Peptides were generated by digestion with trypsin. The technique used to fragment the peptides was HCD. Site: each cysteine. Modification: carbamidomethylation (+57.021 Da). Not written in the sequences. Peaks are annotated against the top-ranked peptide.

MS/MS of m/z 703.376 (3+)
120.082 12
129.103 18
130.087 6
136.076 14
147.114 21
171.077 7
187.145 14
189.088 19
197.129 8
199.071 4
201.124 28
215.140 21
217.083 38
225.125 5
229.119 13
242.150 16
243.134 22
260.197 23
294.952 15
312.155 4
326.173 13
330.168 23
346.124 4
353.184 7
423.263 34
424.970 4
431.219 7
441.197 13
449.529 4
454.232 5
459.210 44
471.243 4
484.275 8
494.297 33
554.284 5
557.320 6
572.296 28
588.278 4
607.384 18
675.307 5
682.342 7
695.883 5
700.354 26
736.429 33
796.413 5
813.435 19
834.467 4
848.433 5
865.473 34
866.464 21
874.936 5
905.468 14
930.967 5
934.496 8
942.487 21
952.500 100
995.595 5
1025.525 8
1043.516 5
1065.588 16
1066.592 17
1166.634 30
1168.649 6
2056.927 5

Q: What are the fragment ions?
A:
y1 +K 147.114
y2 +L 260.197
y3 +Y 423.263
y4 +A 494.297
y5 +L 607.384
y6 +E 736.429
y7 +E 865.473
y8 +S 952.500
y9 +L 1065.588
y10 +T 1166.634
b2 +TD 217.083
b3 +L 330.168
b4 +E 459.210
b5 +I 572.296
b6 +Q 700.354
b7 +L 813.435
b8 +E 942.487
b9 +T 1043.516
y1-H2O 129.103
y1-NH3 130.087
y7-NH3 848.433
y8-H2O 934.496
y12-H2O++ 695.883
b2-H2O 199.071
b3-H2O 312.155
b4-H2O 441.197
b5-H2O 554.284
b6-H2O 682.342
b7-NH3 796.413
b9-H2O 1025.525
a2 189.088
internal-TL-CO 187.145
internal-TL-H2O 197.129
internal-LS 201.124
internal-TL 215.140
internal-LE-H2O 225.125
internal-DL 229.119
internal-IQ 242.150
internal-LE 243.134
internal-SEE 346.124
internal-DLEI 471.243
internal-LEIQ 484.275
imm Y 136.076
y9 iso1 1066.592

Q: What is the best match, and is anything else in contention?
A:
1) TDLEIQLETLSEELAYLK, probability 0.99

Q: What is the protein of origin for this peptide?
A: Keratin, type I cytoskeletal 27 (KRT27, Q7Z3Y8), residues 206 to 223.

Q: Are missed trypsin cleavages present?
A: None.